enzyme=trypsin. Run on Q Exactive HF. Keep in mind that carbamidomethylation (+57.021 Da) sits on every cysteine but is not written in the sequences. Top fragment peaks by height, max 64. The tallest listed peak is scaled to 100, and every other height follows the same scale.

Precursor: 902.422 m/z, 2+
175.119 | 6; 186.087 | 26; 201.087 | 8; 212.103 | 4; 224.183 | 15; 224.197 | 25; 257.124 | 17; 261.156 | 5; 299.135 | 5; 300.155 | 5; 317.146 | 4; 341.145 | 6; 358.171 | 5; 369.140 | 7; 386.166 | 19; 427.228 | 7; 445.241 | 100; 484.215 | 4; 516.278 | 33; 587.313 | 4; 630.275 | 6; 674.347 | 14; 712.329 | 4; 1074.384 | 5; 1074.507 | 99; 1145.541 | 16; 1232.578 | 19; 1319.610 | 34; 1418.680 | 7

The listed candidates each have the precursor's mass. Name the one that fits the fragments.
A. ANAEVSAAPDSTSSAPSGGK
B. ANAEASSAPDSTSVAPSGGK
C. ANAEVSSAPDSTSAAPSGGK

Candidate C. Matched b and y ions stand at 9 for A, 7 for B and 13 for C.

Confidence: 0.99
Matched peaks: 261.156 [y(3)], 445.241 [y(5)], 516.278 [y(6)], 587.313 [y(7)], 674.347 [y(8)], 1074.507 [y(12)], 1145.541 [y(13)], 1232.578 [y(14)], 1319.610 [y(15)], 1418.680 [y(16)], 186.087 [b(2)], 257.124 [b(3)], 386.166 [b(4)], 427.228 [y(5)-18], 369.140 [b(4)-17], 712.329 [b(8)-18], 358.171 [a(4)], 201.087 [int(AE)], 299.135 [int(PSGG)], 300.155 [int(AEV)]